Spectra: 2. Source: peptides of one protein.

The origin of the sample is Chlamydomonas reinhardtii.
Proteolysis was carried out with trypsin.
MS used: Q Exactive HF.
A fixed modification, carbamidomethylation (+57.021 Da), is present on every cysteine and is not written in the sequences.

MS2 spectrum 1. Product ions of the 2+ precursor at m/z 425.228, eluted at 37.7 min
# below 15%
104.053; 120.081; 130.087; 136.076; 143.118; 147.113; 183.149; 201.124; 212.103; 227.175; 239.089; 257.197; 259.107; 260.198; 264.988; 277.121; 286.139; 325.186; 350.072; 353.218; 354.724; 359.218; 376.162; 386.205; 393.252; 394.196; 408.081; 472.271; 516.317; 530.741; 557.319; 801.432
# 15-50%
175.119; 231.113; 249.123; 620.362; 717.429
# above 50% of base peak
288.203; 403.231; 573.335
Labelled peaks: 120.081 -> immonium F, 175.119 -> y1, 249.123 -> a2, 259.107 -> b2-H2O, 277.121 -> b2, 286.139 -> internal-GID, 288.203 -> y2, 386.205 -> y3-NH3, 403.231 -> y3, 516.317 -> y4, 573.335 -> y5
Assignment: EFGIDLR
Posterior probability: 0.99

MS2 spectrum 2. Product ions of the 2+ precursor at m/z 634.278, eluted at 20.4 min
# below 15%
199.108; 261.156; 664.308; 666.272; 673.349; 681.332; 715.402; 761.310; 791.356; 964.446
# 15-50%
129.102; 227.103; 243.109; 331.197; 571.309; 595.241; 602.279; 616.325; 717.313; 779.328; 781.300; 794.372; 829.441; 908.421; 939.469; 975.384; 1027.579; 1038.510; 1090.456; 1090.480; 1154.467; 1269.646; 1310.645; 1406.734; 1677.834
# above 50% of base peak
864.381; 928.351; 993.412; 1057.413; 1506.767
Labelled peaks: 129.102 -> y1-H2O, 595.241 -> y5, 602.279 -> b5, 666.272 -> y6, 781.300 -> y7, 993.412 -> y9-CH4SO, 1057.413 -> y9, 1154.467 -> y10
Assignment: LPEFDADM(ox)DAK
Posterior probability: 0.99

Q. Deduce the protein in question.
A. ACT domain-containing protein (CHLRE_18g749447v5, A0A2K3CNJ5).

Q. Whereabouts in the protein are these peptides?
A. EFGIDLR (594-600), LPEFDADMDAK (823-833).

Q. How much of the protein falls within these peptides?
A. They cover 18 of 923 residues (2%).